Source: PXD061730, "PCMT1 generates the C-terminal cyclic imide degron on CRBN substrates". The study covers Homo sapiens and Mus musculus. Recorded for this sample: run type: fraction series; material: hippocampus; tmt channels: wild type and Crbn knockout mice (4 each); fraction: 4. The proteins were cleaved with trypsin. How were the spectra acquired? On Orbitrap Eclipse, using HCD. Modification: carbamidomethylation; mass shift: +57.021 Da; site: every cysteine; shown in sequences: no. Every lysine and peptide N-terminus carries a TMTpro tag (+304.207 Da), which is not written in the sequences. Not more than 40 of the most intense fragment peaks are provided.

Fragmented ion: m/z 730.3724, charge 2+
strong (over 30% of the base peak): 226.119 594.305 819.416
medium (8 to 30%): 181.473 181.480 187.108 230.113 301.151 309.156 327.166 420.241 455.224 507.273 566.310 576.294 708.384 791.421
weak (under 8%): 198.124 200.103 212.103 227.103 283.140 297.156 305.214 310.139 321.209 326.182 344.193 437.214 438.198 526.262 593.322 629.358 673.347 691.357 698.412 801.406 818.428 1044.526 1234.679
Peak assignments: 187.11 y2+ | 420.24 b1+ | 507.27 b2+ | 594.31 b3+ | 691.36 b4+ | 819.42 b5+ | 1044.53 b7+ | 297.16 y3-H2O+ | 526.26 y5-H2O+ | 576.29 b3-H2O+ | 673.35 b4-H2O+ | 801.41 b5-H2O+ | 566.31 a3+ | 791.42 a5+ | 198.12 PQ-CO internal | 200.10 QA internal | 212.10 QT-H2O internal | 226.12 PQ internal | 230.11 QT internal | 283.14 TQA-H2O internal | 301.15 TQA internal | 309.16 PQT-H2O internal | 327.17 PQT internal | 455.22 QPQT internal | 305.21 tag ion
Putative peptide: N(deam)SSPQPQTQAP
How sure: 99%
Chemical formula: C55[13C]7H99N15[15N]2O23
Calculated monoisotopic mass: 1458.7275 Da
Share of listed intensity explained: 82%
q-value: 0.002
Protein: Purkinje cell protein 2 (Pcp2, P12660)
Taxon: Mus musculus
Neutral mass: 1458.730 Da